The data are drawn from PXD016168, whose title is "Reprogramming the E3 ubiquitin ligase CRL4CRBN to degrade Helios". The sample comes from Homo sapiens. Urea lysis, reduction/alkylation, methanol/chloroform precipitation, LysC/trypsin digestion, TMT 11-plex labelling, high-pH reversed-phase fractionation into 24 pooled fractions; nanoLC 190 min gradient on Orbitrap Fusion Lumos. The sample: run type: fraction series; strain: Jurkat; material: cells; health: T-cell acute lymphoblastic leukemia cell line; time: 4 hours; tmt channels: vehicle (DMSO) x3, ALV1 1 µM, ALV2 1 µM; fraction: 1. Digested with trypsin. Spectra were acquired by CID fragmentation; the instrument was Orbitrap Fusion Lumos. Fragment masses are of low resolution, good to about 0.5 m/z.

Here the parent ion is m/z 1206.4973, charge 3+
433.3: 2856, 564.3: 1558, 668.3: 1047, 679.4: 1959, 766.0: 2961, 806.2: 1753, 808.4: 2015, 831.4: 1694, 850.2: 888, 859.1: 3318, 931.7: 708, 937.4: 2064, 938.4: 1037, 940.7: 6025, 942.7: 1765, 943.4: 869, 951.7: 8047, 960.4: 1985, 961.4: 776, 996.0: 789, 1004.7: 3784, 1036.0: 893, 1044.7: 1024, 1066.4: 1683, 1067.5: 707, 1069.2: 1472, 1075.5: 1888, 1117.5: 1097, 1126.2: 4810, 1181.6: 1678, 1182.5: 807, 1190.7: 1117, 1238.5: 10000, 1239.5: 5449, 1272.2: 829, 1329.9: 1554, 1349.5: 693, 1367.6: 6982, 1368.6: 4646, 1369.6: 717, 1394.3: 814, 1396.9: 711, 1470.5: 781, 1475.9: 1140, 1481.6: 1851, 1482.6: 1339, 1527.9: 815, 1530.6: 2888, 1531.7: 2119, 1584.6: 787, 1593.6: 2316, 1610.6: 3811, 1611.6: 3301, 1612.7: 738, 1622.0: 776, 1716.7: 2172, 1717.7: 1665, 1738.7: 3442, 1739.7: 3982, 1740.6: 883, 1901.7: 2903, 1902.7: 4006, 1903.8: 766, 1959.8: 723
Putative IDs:
  (tmt)-SYGMYEDYENEQYGEYEGDEEEDMGK(tmt)	0.99
Modifications: a TMT 6/10/11-plex tag on the N-terminus and a TMT 6/10/11-plex tag on K26; Chemical formula: C149[13C]8H219N31[15N]2O61S2; Monoisotopic mass: 3616.4700 Da; Error: +0.0 ppm; Matched intensity: 84%; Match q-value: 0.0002; Species: Homo sapiens
Matched peaks: y(2) (433.3), y(3) (564.3), y(4) (679.4), y(5) (808.4), y(6) (937.4), y(7) (1066.4), y(10) (1367.6), y(11) (1530.6), y(11) 2+ (766.0), y(13) (1716.7), y(13) 2+ (859.1), y(14) 2+ (940.7), y(15) 2+ (1004.7), y(16) 2+ (1069.2), y(19) 2+ (1272.2), y(20) 2+ (1329.9), y(21) 2+ (1394.3), y(22) 2+ (1475.9), b(4) (668.3), b(5) (831.4), b(6) (960.4), b(7) (1075.5), b(10) (1481.6), b(11) (1610.6), b(12) (1738.7), b(13) (1901.7), b(13) 2+ (951.7), b(15) 2+ (1044.7), b(22) 2+ (1470.5), b(23) 2+ (1527.9), b(25) 2+ (1622.0), y(17) 2+ or b(16) 2+ (1126.2), y(18) 2+ or b(17) 2+ (1190.7), y(9) or b(8) (1238.5), b(11)-NH3 or b(24) 2+ (1593.6), y(6) iso1 (938.4), b(6) iso1 (961.4), y(7) iso1 (1067.5), y(10) iso1 (1368.6), b(10) iso1 (1482.6), y(11) iso1 (1531.7), b(11) iso1 (1611.6), y(13) iso1 (1717.7), b(12) iso1 (1739.7), b(13) iso1 (1902.7)